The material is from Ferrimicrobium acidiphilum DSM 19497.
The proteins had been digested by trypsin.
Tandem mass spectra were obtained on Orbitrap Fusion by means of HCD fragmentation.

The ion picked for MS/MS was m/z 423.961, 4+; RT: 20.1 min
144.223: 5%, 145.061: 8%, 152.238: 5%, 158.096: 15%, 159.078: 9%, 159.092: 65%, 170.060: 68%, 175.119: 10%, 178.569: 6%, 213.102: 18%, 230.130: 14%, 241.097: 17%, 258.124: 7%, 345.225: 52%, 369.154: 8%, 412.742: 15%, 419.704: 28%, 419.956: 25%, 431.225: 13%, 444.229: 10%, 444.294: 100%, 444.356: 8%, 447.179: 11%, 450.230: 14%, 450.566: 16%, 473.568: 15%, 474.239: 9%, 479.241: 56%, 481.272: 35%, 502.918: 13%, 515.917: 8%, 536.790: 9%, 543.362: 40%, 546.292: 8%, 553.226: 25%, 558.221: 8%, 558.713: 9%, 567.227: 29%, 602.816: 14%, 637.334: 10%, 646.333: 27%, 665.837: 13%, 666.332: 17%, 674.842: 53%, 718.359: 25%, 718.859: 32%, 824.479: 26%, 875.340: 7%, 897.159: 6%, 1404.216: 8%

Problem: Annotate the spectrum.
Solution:
175.12  y1 +R
345.23  y3 +GL
444.29  y4 +V
543.36  y5 +V
824.48  y8 +GSH
412.74  y8^2+
481.27  y9^2+ +H
602.82  y11^2+ +NE
646.33  y12^2+ +S
431.23  y12^3+
674.84  y13^2+ +G
450.23  y13^3+
718.36  y14^2+ +S
479.24  y14^3+
502.92  y15^3+ +A
258.12  b2 +WA
536.79  y10-18^2+
665.84  y13-18^2+
666.33  y13-17^2+
567.23  b11-17^2+
230.13  a2
419.70  precursor-17^4+
145.06  int. SG
159.08  int. AS
159.09  imm(W)
419.96  precursor-17^4+ isotope
450.57  y13^3+ isotope
718.86  y14^2+ isotope

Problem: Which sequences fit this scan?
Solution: WASGSNEHGSHVVGLR
Chance of being right: 0.99
Alternative assignments: none in contention

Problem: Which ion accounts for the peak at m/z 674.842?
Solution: For m/z 674.842, the assignment is y13^2+: the last 13 residues (GSNEHGSHVVGLR), charge 2+.

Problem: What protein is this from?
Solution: Proline--tRNA ligase (proS, A0A0D8FWE4), residues 350 to 365.

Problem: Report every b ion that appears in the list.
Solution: b2.

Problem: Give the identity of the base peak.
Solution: m/z 444.294, ion y4, the last 4 residues (VGLR), charge 1+.